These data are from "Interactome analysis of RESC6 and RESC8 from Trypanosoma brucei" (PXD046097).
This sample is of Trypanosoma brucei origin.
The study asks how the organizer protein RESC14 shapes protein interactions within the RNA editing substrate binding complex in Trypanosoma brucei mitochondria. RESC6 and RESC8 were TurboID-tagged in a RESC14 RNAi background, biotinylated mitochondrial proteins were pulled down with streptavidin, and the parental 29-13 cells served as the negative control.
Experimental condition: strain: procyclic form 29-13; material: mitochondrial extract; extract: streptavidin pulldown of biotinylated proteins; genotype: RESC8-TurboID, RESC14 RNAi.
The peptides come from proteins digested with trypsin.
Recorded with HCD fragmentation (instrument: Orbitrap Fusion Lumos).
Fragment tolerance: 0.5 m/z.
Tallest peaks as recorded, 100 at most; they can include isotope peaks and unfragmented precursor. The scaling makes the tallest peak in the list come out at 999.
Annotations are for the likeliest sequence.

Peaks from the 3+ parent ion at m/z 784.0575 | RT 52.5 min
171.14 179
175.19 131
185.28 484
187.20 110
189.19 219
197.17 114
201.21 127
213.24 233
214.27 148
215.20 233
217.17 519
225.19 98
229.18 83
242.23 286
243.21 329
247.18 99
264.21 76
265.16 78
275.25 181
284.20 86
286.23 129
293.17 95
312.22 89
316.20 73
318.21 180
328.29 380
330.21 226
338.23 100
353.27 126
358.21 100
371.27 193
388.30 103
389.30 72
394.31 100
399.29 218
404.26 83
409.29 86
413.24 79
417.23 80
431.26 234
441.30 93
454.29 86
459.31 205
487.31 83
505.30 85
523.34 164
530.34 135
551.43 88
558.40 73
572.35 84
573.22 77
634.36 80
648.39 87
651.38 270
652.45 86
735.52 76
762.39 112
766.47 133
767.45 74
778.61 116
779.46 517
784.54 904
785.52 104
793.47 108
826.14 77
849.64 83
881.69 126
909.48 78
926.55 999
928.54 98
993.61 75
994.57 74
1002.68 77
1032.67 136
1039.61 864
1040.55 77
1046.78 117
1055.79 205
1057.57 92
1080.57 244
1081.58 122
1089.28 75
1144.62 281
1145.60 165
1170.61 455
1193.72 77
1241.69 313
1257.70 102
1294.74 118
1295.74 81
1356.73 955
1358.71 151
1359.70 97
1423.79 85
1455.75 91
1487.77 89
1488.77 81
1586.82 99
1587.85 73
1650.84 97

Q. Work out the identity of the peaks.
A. 275.25 (y2 +KK); 388.30 (y3 +L); 551.43 (y4 +Y); 652.45 (y5 +T); 928.54 (y7 +EM[Oxidation]); 1057.57 (y8 +E); 1144.62 (y9 +S); 1257.70 (y10 +L); 1358.71 (y11 +T); 1487.77 (y12 +E); 1650.84 (y13 +Y); 826.14 (y13++); 217.17 (b2 +TD); 330.21 (b3 +L); 459.31 (b4 +E); 572.35 (b5 +I); 1039.61 (y8-H2O); 735.52 (y12-H2O++); 312.22 (b3-H2O); 441.30 (b4-H2O); 189.19 (a2); 431.26 (a4); 1145.60 (y9 isotope); 1359.70 (y11 isotope); 1488.77 (y12 isotope)

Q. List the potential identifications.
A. TDLEIQYETLSEEM[Oxidation]TYLKK
Chance of being right: 99%

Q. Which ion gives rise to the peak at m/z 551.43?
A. That's y4 at m/z 551.43, in other words the last 4 residues (YLKK), charge 1+.

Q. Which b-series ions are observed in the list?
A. b2, b3, b4 and b5.

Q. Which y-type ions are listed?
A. y2, y3, y4, y5, y7, y8, y9, y10, y11, y12 and y13.